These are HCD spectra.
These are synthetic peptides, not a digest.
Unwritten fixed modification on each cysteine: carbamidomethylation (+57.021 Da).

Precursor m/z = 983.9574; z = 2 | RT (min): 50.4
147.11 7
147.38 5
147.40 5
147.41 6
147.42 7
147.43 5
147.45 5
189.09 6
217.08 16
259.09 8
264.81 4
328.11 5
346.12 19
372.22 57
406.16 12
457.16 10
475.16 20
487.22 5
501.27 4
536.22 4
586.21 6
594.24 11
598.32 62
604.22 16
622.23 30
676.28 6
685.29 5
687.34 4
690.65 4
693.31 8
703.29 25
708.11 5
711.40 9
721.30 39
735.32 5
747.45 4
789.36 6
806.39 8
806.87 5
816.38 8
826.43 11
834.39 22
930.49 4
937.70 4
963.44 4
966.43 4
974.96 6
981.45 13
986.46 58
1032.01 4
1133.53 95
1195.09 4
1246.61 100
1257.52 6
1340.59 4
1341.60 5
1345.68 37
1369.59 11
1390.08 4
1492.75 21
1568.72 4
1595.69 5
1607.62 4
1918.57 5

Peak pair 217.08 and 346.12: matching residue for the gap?
Here the gap is 129.04, a match for glutamate (E) with its residue mass of 129.04.

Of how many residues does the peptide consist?
Residue count: 16.

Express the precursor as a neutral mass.
1965.900 Da; that is (m/z − 1.00728) times 2.

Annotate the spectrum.
147.11 = y1; 372.22 = y3; 501.27 = y4; 598.32 = y5; 711.40 = y6; 826.43 = y7; 986.46 = y8; 1133.53 = y9; 1246.61 = y10; 1345.68 = y11; 1492.75 = y12; 217.08 = b2; 346.12 = b3; 475.16 = b4; 622.23 = b5; 721.30 = b6; 834.39 = b7; 981.45 = b8; 1369.59 = b11; 1595.69 = b13; 328.11 = b3-H2O; 457.16 = b4-H2O; 604.22 = b5-H2O; 703.29 = b6-H2O; 816.38 = b7-H2O; 963.44 = b8-H2O; 189.09 = a2; 594.24 = a5; 693.31 = a6; 806.39 = a7; 1341.60 = a11; 974.96 = prec-H2O²⁺; 259.09 = internal-EE; 406.16 = internal-EEF; 536.22 = internal-LFCD

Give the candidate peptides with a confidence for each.
1. SEEEFVLFCDLPEPQK 99%

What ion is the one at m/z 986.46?
m/z 986.46 is labelled y8, which refers to the last 8 residues (CDLPEPQK), charge 1+.